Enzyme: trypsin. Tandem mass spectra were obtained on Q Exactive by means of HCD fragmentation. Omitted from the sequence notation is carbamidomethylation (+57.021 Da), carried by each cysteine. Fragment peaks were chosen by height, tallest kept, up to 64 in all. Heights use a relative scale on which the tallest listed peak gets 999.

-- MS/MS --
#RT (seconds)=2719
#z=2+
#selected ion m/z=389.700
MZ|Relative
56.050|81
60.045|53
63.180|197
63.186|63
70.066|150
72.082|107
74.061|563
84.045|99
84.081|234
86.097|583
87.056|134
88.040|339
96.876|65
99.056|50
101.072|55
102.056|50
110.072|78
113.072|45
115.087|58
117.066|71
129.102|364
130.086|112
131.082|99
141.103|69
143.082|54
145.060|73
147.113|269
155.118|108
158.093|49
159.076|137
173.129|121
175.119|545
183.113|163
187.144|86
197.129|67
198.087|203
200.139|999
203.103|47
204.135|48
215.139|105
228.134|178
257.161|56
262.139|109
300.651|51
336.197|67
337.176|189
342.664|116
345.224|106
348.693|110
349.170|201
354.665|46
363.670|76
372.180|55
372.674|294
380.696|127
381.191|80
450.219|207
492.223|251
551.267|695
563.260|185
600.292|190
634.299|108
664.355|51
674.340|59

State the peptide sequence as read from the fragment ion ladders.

The precursor ion (m/z 389.700, charge 2+) has a neutral mass of 777.385 Da.

In the y series, reading runs from the C-terminus and begins at water plus a proton (19.018):
y1 147.113: +128.095 = K
y2 262.139: +115.026 = D
y3 349.170: +87.031 = S
y4 450.219: +101.049 = T
y5 551.267: +101.048 = T
y6 664.355: +113.088 = L/I
Intact peptide (MH+) less the final y ion: 114.04 = N

Sequence matched: NLTTSDK (theoretical mass 777.387 Da). The steps do not tell L from I, so the letters chosen there are not shown by the ladders.

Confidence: 99%
Explained peaks: y1+ +K = 147.11, y2+ +D = 262.14, y3+ +S = 349.17, y4+ +T = 450.22, y5+ +T = 551.27, y6+ +L = 664.36, b2+ +NL = 228.13, y1-H2O+ = 129.10, y1-NH3+ = 130.09, a1+ = 87.06, a2+ = 200.14, prec-H2O++ = 380.70, prec-NH3++ = 381.19, immonium S = 60.05, immonium T = 74.06, immonium K-NH3 = 84.08, immonium L/I = 86.10, immonium D = 88.04